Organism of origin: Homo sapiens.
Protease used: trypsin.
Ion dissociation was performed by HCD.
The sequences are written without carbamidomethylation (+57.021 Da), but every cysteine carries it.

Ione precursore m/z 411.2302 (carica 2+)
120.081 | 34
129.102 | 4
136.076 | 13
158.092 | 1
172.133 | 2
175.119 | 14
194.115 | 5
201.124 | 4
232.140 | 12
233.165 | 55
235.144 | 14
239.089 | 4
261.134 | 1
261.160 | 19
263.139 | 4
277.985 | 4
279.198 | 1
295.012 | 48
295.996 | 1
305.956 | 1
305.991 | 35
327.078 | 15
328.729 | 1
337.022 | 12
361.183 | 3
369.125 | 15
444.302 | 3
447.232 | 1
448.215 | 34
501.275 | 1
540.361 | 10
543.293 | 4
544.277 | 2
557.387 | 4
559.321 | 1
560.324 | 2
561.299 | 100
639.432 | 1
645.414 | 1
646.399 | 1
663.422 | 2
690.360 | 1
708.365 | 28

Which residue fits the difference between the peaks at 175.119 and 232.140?
Peak-to-peak difference 57.021; matches glycine (G), residue mass 57.021.

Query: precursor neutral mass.
820.446 Da = 2 × (m/z − 1.00728).

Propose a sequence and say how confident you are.
LFLSQ[Deamidated]GR (99%)

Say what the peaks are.
561.299 = y5; 233.165 = a2; 120.081 = imm. F; 448.215 = y4; 708.365 = y6; 261.160 = b2; 175.119 = y1; 232.140 = y2; 543.293 = y5-H2O; 201.124 = internal LS; 361.183 = y3; 544.277 = y5-NH3; 158.092 = y1-NH3; 690.360 = y6-H2O

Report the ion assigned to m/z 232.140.
That's y2 at m/z 232.140, in other words the last 2 residues (GR), charge 1+.

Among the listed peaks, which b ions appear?
b2.

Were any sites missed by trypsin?
Missed cleavages: none.

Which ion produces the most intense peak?
Ion y5 is the peak at m/z 561.299: the last 5 residues (LSQGR), charge 1+.